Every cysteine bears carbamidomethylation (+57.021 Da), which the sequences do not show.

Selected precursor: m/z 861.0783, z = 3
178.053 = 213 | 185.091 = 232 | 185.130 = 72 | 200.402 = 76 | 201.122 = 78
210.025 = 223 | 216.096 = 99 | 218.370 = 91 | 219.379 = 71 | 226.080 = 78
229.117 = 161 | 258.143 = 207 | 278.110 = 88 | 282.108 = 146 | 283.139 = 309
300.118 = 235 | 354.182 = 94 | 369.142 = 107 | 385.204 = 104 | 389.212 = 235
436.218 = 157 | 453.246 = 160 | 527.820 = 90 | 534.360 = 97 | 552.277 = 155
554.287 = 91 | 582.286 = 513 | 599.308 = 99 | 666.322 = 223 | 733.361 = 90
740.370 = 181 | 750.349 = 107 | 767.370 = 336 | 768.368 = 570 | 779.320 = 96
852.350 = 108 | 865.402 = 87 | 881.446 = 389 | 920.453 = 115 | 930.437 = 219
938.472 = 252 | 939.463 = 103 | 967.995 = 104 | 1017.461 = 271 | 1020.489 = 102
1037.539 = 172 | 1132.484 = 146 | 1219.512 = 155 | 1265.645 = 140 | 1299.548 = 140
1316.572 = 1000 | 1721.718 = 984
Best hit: PGQGLEWIGVIDPSDSYTNYNQK, very strong
Modified residues: none
Chemical formula: C115H169N29O39
Precursor error: -0.1 ppm
Bonds covered: 16 of 22
Matched peaks: 185.091: PS internal; 201.122: ID-CO internal; 216.096: TN internal; 229.117: ID internal; 258.143: y2-NH3+; 278.110: NY internal; 282.108: DPS-H2O internal; 283.139: b3+; 300.118: DPS internal; 385.204: GVID internal; 389.212: y3+; 436.218: b5-NH3+; 453.246: b5+; 552.277: y4+; 582.286: b6+; 666.322: y5+; 740.370: a7+; 750.349: b7-H2O+; 767.370: y6+; 768.368: b7+; 881.446: b8+; 920.453: b9-H2O+; 930.437: y7+; 938.472: b9+; 1017.461: y8+; 1037.539: b10+; 1132.484: y9+; 1219.512: y10+; 1265.645: b12+; 1299.548: y11-NH3+; 1316.572: y11+

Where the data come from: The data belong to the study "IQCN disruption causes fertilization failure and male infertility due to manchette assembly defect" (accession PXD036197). The analysed material came from Mus musculus. Recorded for this sample: strain: C57BL/6J; material: testis; time: 8 weeks of age; extract: calmodulin immunoprecipitation eluate. For digestion, trypsin was used. For these measurements the instrument was Q Exactive HF. These are deconvoluted peaks, so an ion of higher charge, the precursor included, can appear at its 1+ m/z.